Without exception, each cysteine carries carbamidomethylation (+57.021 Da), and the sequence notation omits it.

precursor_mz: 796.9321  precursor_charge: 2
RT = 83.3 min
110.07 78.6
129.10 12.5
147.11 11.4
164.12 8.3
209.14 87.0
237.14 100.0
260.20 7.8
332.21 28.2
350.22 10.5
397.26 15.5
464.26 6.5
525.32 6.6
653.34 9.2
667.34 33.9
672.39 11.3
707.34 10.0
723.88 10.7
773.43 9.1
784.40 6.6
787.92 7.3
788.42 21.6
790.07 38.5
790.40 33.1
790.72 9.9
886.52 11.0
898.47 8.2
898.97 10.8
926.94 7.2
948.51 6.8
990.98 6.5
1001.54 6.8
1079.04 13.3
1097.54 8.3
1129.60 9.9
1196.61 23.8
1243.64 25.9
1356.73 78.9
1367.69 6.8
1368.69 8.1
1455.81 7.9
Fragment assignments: y1 +K 147.11 | y2 +I 260.20 | y3 +H 397.26 | y4 +Q 525.32 | y5 +F 672.39 | y6 +T 773.43 | y7 +L 886.52 | y8 +D 1001.54 | y9 +Q 1129.60 | y10 +N 1243.64 | y11 +L 1356.73 | y12 +V 1455.81 | b2 +HV 237.14 | b3 +L 350.22 | b4 +N 464.26 | b6 +QD 707.34 | b10 1196.61 | b11++ +H 667.34 | b12++ +I 723.88 | y1-H2O 129.10 | b3-H2O 332.21 | a2 209.14 | precursor-NH3++ 788.42 | imm. H 110.07
Rank 1: HVLNQDLTFQHIK
Certainty: almost certain
PTMs: none
Molecular formula: C72H113N21O20
Precursor error: +1.6 ppm
Intensity explained: 77%
Backbone bonds with an ion: 12 of 12
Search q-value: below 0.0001
Species: Mus musculus
Neutral mass: 1591.850 Da

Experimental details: Source species: Mus musculus. Recorded for this sample: material: primary hepatocytes; genotype: liver-specific Cluh knockout. For digestion, trypsin was used. The instrument in this experiment was Q Exactive; ions were fragmented by HCD.